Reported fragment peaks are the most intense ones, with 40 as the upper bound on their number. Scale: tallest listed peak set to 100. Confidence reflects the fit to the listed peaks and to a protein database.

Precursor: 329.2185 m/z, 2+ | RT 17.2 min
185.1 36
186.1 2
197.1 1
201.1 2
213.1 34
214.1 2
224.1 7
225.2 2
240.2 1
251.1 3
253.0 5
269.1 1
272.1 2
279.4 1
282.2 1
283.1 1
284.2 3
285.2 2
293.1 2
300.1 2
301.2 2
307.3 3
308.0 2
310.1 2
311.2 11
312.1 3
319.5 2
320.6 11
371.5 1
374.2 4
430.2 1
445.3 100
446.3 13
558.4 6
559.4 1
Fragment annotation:
y4 374.2
y5 445.3
y6 558.4
b2 213.1
b3 284.2
a2 185.1
y5 M+1 446.3
y6 M+1 559.4
ID: VIAGVAK - strong, 85%
Mods: none
Chemical formula: C30H56N8O8
Monoisotopic mass: 656.4221 Da
Error: +0.5 ppm
Share of listed intensity explained: 73%
Precursor neutral mass: 656.422 Da
Stretches of unproven order: G4-K7

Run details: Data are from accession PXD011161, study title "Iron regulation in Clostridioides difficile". Organism: Clostridioides difficile 050-P50-2011. Sample conditions: material: cells (cytoplasmic proteome); genotype: wild type; treatment: high iron; dose: 15 µM iron; time: exponential growth phase; medium: Clostridium difficile minimal medium (CDMM). Enzyme used for proteolysis: trypsin. Fragmentation was carried out by CID, with LTQ Orbitrap Elite as the instrument. Fragment m/z values are accurate only to about 0.5.